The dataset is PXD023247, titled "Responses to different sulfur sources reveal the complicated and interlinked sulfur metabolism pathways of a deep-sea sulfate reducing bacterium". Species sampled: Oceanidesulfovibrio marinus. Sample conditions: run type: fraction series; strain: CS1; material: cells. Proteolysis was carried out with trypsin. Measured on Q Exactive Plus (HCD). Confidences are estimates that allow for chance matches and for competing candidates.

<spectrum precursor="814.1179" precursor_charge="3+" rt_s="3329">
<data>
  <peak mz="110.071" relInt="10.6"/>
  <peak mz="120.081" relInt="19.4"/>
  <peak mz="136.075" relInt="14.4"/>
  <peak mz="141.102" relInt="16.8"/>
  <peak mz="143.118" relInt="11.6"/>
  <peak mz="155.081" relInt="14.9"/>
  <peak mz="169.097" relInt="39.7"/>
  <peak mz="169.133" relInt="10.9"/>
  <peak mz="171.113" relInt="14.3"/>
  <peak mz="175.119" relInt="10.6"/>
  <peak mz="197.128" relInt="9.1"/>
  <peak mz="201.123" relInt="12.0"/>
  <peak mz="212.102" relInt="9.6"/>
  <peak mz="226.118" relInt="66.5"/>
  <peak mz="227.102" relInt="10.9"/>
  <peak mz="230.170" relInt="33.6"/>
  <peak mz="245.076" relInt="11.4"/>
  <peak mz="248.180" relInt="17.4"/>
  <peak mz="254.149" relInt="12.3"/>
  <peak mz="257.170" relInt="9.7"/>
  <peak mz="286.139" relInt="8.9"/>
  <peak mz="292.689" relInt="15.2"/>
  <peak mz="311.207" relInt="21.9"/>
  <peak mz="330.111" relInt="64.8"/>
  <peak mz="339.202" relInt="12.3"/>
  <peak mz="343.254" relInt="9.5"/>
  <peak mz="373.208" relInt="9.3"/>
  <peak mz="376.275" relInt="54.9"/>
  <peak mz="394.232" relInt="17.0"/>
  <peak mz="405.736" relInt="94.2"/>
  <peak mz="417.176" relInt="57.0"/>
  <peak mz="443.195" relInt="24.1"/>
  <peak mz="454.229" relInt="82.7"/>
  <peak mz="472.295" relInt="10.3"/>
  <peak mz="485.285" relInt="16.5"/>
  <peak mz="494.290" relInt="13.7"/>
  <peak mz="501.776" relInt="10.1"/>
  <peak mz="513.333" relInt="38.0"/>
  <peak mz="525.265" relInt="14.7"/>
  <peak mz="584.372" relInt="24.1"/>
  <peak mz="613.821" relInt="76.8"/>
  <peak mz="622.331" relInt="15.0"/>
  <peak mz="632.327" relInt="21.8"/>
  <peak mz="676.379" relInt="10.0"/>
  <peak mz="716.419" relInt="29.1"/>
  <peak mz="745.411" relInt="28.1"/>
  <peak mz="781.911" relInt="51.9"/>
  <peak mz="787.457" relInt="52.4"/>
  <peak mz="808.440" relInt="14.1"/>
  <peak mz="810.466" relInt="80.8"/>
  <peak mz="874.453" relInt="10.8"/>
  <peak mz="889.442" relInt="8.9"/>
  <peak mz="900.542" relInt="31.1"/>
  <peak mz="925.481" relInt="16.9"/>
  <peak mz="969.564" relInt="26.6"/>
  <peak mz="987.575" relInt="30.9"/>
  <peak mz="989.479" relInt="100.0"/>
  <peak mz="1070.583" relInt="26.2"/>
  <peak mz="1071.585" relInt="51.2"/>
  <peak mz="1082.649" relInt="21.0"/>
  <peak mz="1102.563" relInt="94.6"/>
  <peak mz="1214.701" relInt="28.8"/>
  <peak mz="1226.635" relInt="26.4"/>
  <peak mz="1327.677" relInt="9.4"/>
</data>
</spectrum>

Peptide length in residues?
Residue count: 18.

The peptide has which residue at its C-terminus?
Lysine, symbol K.

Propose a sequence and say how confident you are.
[TMT6plex]-IELMALSLNPGFDPEAHK[TMT6plex], 99%

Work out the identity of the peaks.
110.07 = imm. H, 120.08 = imm. F, 230.17 = tag ion, 257.17 = y2++, 292.69 = y3++, 343.25 = b1, 376.28 = y1, 405.74 = y5++, 417.18 = int PGFD, 472.30 = b2, 513.33 = y2, 584.37 = y3, 613.82 = y9++, 716.42 = b4, 787.46 = b5, 808.44 = p-NH3+++, 810.47 = y5, 900.54 = b6, 969.56 = b7-H2O, 987.58 = b7, 1082.65 = b8-H2O, 1214.70 = b9, 1226.64 = y9